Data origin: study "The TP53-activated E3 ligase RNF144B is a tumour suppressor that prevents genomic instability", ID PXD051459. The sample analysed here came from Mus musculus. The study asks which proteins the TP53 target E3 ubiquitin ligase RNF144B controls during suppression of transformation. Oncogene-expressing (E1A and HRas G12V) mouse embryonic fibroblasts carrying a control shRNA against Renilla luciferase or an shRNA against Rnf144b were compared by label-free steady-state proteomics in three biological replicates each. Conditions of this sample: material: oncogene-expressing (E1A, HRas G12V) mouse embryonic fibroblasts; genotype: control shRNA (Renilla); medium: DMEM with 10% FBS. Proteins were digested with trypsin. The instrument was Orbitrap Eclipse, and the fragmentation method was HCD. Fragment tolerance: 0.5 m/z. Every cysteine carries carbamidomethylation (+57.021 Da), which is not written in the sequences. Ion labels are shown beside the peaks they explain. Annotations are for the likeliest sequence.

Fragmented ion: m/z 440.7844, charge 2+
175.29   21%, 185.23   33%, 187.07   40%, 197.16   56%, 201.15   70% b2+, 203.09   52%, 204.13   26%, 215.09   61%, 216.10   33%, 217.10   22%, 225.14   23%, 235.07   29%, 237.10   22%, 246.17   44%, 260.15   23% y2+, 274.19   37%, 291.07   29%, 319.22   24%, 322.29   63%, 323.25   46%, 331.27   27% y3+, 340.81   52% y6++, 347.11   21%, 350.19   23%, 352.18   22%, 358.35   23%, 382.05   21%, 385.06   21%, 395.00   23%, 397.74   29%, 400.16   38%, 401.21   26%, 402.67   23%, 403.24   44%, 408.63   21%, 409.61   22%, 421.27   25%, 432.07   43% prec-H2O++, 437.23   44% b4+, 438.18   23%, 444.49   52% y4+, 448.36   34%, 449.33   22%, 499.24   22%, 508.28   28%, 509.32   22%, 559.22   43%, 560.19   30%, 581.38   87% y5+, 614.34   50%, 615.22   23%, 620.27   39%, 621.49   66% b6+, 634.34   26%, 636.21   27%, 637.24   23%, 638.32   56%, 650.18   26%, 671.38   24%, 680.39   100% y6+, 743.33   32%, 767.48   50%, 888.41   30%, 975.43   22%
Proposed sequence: SLVHLALK
Confidence in the match: 0.99
PTMs: none
Intensity explained: 25%
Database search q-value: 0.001
From protein: Maestro heat-like repeat-containing protein family member 1 (Mroh1, E0CZ22)
Residues: 506-513
Species: Mus musculus
Residues the ladder does not order: S1-L2, L7-K8